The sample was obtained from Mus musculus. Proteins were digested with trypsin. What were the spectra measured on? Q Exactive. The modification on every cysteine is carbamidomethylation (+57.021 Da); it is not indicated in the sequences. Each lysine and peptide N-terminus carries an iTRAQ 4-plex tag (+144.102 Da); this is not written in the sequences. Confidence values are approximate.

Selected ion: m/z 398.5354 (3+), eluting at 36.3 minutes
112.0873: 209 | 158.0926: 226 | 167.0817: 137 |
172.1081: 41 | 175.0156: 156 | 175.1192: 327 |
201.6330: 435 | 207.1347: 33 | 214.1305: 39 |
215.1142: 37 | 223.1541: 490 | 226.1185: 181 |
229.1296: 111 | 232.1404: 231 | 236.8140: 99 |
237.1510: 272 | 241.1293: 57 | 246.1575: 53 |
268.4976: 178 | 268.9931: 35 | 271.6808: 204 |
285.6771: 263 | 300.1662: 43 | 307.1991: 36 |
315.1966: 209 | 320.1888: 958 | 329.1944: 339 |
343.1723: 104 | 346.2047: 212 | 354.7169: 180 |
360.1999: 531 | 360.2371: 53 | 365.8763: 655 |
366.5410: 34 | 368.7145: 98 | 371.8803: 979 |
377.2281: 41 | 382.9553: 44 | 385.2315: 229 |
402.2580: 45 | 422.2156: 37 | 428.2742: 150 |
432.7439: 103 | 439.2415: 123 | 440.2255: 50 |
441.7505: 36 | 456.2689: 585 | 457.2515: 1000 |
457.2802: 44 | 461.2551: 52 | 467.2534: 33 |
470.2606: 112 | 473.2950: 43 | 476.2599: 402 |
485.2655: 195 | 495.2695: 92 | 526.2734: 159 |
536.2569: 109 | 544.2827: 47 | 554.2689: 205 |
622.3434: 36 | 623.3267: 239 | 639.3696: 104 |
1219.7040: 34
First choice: TRAPS(ph)PQGR
Confidence in the match: confident, 99%
PTMs: phosphorylation on S5 | Molecular formula: C43[13C]3H81N17[15N]O17P | Calculated mass: 1192.5836 Da | Precursor error: +0.7 ppm | Share of listed intensity explained: 59% | Bonds covered: 8 of 8 | Observed mass: 1192.584 Da | Order taken from the database: none
Interpreted peaks:
112.09 → Imm-R-17
158.09 → y1-17
175.12 → y1
201.63 → b2^2
214.13 → y2-18
215.11 → y2-17
226.12 → int PQ
229.13 → y4^2
232.14 → y2
237.15 → b3^2
246.16 → b1
285.68 → b4^2
320.19 → b5-98^2
343.17 → y3-17
360.20 → y3
365.88 → precursor-98^3
368.71 → b6-98^2
385.23 → b2-17
402.26 → b2
432.74 → b7-98^2
439.24 → y4-18
440.23 → y4-17
456.27 → b3-17
457.25 → y4
461.26 → b8-98^2
473.30 → b3
526.27 → y5-98
623.33 → y6-98
639.37 → b5-98